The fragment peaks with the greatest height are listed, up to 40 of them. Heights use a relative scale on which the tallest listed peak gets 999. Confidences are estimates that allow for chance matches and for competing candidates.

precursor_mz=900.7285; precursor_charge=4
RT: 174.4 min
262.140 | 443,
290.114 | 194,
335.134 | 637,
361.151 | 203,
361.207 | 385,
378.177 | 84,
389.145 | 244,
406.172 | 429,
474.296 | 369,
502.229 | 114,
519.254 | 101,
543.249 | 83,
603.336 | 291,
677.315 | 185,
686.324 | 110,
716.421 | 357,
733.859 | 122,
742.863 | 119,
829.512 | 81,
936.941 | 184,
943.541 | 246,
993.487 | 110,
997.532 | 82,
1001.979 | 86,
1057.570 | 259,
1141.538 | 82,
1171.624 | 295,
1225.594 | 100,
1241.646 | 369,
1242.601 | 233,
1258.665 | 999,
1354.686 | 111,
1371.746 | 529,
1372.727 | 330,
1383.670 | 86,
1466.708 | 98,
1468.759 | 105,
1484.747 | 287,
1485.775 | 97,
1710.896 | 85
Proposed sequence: GNYAIEGINELRDEVDTLLIISNNNLLEIVDK
Confidence in the match: good
Modifications: none | Chemical formula: C157H259N41O55 | Monoisotopic mass: 3598.8730 Da | Precursor error: +3.3 ppm | Bond coverage: 15 of 31 | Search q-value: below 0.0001 | Protein: Cell division protein FtsZ (ftsZ, A0AAX1K0U4) | Residues: 145-176 | Taxon: Streptococcus mutans | Observed mass: 3598.885 Da | Order not fixed by the main ion series: G1-Y3, E6-L18, D31-K32
What each peak is:
ion	m/z
y11+	1258.665
b3+	335.134
y12+	1371.746
y2+	262.140
b4+	406.172
y3+	361.207
y11-NH3+	1241.646
y4+	474.296
y6+	716.421
y10+	1171.624
y5+	603.336
y9+	1057.570
y8+	943.541
b4-NH3+	389.145
b17-NH3++	936.941
b5-NH3+	502.229
b18-NH3++	993.487
b5+	519.254
b18++	1001.979
a4+	378.177
y7+	829.512

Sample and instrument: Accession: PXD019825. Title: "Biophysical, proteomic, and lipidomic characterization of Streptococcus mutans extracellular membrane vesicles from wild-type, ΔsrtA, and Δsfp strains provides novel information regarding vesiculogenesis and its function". Taxon: Streptococcus mutans serotype C. The sample: material: cytoplasmic membrane; medium: Terleckyj defined medium; genotype: srtA deletion. Peptides were produced with trypsin as the protease. Spectra were acquired on Q Exactive HF.